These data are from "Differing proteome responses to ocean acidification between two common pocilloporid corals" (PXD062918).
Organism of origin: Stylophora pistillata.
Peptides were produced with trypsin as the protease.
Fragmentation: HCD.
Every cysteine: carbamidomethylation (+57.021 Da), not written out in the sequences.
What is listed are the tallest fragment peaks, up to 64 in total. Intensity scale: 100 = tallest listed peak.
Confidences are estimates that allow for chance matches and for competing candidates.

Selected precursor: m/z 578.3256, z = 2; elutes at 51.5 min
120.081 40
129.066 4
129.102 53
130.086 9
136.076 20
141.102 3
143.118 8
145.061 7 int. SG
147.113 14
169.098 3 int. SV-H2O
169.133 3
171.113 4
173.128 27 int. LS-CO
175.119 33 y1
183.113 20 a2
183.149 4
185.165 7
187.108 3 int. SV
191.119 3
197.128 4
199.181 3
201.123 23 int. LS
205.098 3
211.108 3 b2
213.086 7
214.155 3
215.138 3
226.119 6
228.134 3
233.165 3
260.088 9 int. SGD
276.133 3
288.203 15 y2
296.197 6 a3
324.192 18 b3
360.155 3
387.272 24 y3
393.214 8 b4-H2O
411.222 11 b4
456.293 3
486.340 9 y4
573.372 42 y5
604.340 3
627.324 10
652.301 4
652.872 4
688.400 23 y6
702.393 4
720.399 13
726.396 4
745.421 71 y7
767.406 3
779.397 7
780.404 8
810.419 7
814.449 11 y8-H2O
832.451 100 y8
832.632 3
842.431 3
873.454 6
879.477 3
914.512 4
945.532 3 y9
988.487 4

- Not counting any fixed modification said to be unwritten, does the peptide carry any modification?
  Yes (cyclisation to pyroglutamate on the N-terminus).

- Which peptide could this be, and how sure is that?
  (pyro)-QVLSGDSVVIR, probability 0.90

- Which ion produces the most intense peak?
  You are looking at y8 at m/z 832.451, which corresponds to the last 8 residues (SGDSVVIR), charge 1+.

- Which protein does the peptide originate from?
  Staphylococcal nuclease domain-containing protein 1 (AWC38_SpisGene4978, A0A2B4SLK2), residues 14 to 24.

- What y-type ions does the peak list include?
  y1, y2, y3, y4, y5, y6, y7, y8 and y9.

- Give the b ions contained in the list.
  b2, b3 and b4.